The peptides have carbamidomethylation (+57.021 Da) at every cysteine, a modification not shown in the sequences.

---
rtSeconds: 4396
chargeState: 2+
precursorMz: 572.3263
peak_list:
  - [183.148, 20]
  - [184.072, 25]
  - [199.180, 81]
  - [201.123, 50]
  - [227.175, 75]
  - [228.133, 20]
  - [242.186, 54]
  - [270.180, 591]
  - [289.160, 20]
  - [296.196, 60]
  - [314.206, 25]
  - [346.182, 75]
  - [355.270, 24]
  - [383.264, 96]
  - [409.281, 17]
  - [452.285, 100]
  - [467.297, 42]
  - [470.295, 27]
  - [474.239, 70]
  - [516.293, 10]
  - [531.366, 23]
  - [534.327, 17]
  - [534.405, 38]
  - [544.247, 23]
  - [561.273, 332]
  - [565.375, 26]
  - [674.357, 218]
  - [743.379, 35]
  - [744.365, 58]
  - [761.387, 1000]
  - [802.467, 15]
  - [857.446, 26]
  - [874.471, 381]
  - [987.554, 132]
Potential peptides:
* [Carbamyl]-LLISLSQGNR (confidence 99%)
Calculated mass: 1142.6408 Da
Mass error: -2.4 ppm
Intensity explained: 94%
Cleavages seen: 8 of 9
From protein: Annexin A11 (ANXA11, P50995)
Residues: 337-346
Taxon: Homo sapiens
Neutral mass: 1142.638 Da
Residues whose order the peaks leave open: N9-R10
Matched peaks: y7 at 761.387, b2 at 270.180, y8 at 874.471, y5 at 561.273, y6 at 674.357, y9 at 987.554, b4-H2O at 452.285, b3 at 383.264, int. LI-CO at 199.180, y3 at 346.182, int. LI at 227.175, y4 at 474.239, int. LIS-H2O at 296.196, y7-NH3 at 744.365, a2 at 242.186, int. IS at 201.123, y7-H2O at 743.379, b4 at 470.295, b5-H2O at 565.375, y8-NH3 at 857.446, int. LIS at 314.206, a3 at 355.270, y5-NH3 at 544.247, y2 at 289.160

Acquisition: Biological source: Homo sapiens. Sample details: strain: BT-474; material: cultured breast cancer cells; extract: full proteome, hydrophilic strong anion exchange fractionation; fraction: 1. Proteolytic enzyme: trypsin. The data were collected using HCD fragmentation.